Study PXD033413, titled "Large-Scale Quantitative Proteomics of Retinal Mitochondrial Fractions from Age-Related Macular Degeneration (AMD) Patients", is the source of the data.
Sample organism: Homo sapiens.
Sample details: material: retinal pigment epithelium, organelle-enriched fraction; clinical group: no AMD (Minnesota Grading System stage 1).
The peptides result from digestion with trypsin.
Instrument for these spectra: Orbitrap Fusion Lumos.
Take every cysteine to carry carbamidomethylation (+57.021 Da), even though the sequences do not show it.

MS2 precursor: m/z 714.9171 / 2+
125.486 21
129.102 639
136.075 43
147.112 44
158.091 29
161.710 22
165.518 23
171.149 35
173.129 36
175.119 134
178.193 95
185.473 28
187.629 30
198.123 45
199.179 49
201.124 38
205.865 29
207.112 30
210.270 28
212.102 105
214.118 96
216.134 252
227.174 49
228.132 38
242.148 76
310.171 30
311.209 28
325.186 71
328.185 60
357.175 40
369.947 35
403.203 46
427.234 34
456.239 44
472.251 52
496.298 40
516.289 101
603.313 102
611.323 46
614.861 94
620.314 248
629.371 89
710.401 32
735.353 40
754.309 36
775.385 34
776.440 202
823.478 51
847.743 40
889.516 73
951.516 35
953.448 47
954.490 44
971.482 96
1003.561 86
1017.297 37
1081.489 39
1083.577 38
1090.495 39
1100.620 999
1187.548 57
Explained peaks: 1100.620 y_9 | 776.440 y_6 | 175.119 y_1 | 516.289 y_4 | 614.861 y_10 2+ | 629.371 y_5 | 1003.561 y_8 | 889.516 y_7 | 325.186 int PNI | 472.251 int PNIF | 403.203 y_3 | 201.124 b_2 | 173.129 a_2 | 158.091 y_1-NH3 | 311.209 b_3-H2O
ID: LSKPNIFILNNR [firm, 99%]
Modifications: none
Molecular formula: C65H109N19O17
Monoisotopic mass: 1427.8249 Da
Precursor error: -3.7 ppm
Intensity explained: 40%
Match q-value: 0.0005
Species: Homo sapiens